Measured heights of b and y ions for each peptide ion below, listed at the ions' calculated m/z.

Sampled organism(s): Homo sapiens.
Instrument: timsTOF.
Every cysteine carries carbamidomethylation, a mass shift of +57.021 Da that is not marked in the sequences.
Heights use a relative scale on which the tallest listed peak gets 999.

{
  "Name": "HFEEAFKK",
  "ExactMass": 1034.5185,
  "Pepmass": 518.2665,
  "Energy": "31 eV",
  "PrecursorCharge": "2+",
  "ms2": {"275.208": [718, "y2"],"285.135": [354, "b2"],"422.276": [445, "y3"],"493.313": [191, "y4"],"543.220": [509, "b4"],"614.257": [672, "b5"],"622.356": [999, "y5"],"751.398": [363, "y6"],"761.325": [82, "b6"],"898.467": [390, "y7"]}
}

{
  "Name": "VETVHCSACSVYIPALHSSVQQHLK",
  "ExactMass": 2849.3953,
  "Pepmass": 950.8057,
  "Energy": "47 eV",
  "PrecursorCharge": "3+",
  "ms2": {"229.118": [370, "b2"],"330.166": [264, "b3"],"397.256": [999, "y3"],"429.234": [431, "b4"],"522.716": [760, "b9++"],"525.314": [152, "y4"],"532.286": [436, "y9++"],"566.232": [634, "b10++"],"566.293": [147, "b5"],"588.828": [527, "y10++"],"615.766": [446, "b11++"],"624.346": [320, "y11++"],"653.373": [61, "y5"],"672.873": [776, "y12++"],"697.297": [279, "b12++"],"726.324": [325, "b6"],"729.415": [380, "y13++"],"752.441": [127, "y6"],"810.946": [183, "y14++"],"813.356": [461, "b7"],"839.473": [679, "y7"],"884.393": [477, "b8"],"903.997": [355, "y16++"],"926.505": [644, "y8"],"962.956": [365, "b17++"],"1006.472": [426, "b18++"],"1044.424": [335, "b9"],"1049.988": [690, "b19++"],"1063.047": [162, "y19++"],"1063.564": [223, "y9"],"1131.456": [56, "b10"],"1176.648": [46, "y10"],"1211.591": [56, "y21++"],"1227.581": [279, "b22++"],"1230.524": [380, "b11"],"1247.686": [101, "y11"],"1344.738": [228, "y12"],"1376.171": [340, "y24++"],"1506.672": [51, "b13"]}
}

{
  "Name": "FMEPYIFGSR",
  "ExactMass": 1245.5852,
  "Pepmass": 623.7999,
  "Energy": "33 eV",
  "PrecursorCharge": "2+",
  "ms2": {"175.119": [219, "y1"],"279.116": [240, "b2"],"319.172": [219, "y3"],"408.159": [185, "b3"],"466.241": [155, "y4"],"579.325": [170, "y5"],"668.275": [193, "b5"],"742.388": [324, "y6"],"839.441": [999, "y7"],"968.484": [209, "y8"],"1099.524": [121, "y9"]}
}

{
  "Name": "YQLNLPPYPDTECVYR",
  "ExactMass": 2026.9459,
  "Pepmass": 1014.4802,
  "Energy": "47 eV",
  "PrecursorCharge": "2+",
  "ms2": {"292.129": [924, "b2"],"405.213": [655, "b3"],"519.256": [333, "b4"],"632.340": [999, "b5"],"729.393": [559, "b6"],"942.399": [655, "y7"],"1039.451": [440, "y8"],"1396.620": [709, "y11"]}
}

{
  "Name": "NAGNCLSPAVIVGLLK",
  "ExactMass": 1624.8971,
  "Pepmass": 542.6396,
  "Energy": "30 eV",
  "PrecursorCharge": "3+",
  "ms2": {"357.152": [955, "b4"],"373.281": [526, "y3"],"430.302": [526, "y4"],"455.310": [999, "y9++"],"498.826": [642, "y10++"],"517.182": [348, "b5"],"529.371": [473, "y5"],"630.266": [455, "b6"],"642.455": [553, "y6"],"717.298": [892, "b7"],"741.523": [410, "y7"],"812.560": [624, "y8"],"885.388": [259, "b9"],"909.613": [999, "y9"],"984.457": [384, "b10"],"996.645": [678, "y10"],"1109.729": [268, "y11"]}
}

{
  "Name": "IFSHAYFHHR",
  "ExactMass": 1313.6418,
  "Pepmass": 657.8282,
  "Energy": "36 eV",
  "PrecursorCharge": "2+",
  "ms2": {"261.160": [456, "b2"],"312.178": [999, "y2"],"449.237": [396, "y3"],"485.251": [603, "b4"],"556.288": [570, "b5"],"596.305": [67, "y4"],"719.351": [349, "b6"],"759.369": [288, "y5"],"830.406": [637, "y6"],"866.420": [282, "b7"],"967.465": [295, "y7"],"1003.478": [449, "b8"],"1054.497": [215, "y8"]}
}

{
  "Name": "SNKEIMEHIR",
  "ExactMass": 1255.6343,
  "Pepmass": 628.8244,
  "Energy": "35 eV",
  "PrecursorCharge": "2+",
  "ms2": {"330.177": [614, "b3"],"425.262": [491, "y3"],"459.220": [720, "b4"],"554.305": [778, "y4"],"572.304": [287, "b5"],"685.345": [909, "y5"],"798.429": [606, "y6"],"927.472": [999, "y7"]}
}